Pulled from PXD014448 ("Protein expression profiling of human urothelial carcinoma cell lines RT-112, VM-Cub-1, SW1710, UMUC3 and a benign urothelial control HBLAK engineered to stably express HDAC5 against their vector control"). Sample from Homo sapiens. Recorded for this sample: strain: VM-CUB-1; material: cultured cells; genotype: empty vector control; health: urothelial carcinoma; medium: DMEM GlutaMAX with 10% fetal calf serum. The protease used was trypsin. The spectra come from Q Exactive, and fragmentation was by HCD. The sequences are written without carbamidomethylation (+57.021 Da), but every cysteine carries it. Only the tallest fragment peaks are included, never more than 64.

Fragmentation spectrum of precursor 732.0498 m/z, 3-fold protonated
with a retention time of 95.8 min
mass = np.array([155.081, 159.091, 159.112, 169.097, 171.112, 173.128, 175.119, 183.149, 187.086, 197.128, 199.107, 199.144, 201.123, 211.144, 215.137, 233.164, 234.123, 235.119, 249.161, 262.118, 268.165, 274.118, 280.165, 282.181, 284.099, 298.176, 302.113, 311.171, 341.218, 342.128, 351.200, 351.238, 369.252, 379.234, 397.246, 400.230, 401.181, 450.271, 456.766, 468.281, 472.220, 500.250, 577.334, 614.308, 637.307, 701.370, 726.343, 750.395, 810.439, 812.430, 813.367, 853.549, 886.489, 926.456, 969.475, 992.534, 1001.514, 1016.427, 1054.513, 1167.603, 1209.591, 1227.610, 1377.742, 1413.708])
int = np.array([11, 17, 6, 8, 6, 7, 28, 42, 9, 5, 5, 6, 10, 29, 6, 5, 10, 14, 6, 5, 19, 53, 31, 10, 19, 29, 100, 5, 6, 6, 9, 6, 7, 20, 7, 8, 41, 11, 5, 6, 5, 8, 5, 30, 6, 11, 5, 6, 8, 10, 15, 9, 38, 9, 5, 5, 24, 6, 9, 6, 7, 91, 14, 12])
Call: DWVVAPISVPEN(deam)GKGPFPQR, probability 99%
Modifications: deamidation on N12
Elemental formula: C101H152N26O29
Precursor error: +2.6 ppm
Explained intensity: 74%
Observed mass: 2193.128 Da
Stretches of unproven order: D1-W2, P6-I7, S8-V9, P10-E11, G13-K14, G15-F17, P18-Q19
Peak annotations: 302.113 is b2, 1227.610 is y11, 274.118 is a2, 183.149 is internal PI-CO, 401.181 is b3, 886.489 is y8, 280.165 is internal PIS-H2O, 614.308 is y11++, 211.144 is internal PI, 298.176 is internal PIS, 175.119 is y1, 1001.514 is y9, 268.165 is internal VAP, 284.099 is b2-H2O, 159.091 is immonium W, 1413.708 is y13, 701.370 is y6, 155.081 is internal GP, 201.123 is internal IS, 812.430 is y15++, 282.181 is internal API, 400.230 is y3, 500.250 is b4, 169.097 is internal AP, 173.128 is internal IS-CO, 397.246 is internal PISV, 1209.591 is y11-H2O, 199.144 is internal VV, 171.112 is internal VA, 342.128 is internal PEN(deam), 197.128 is internal VP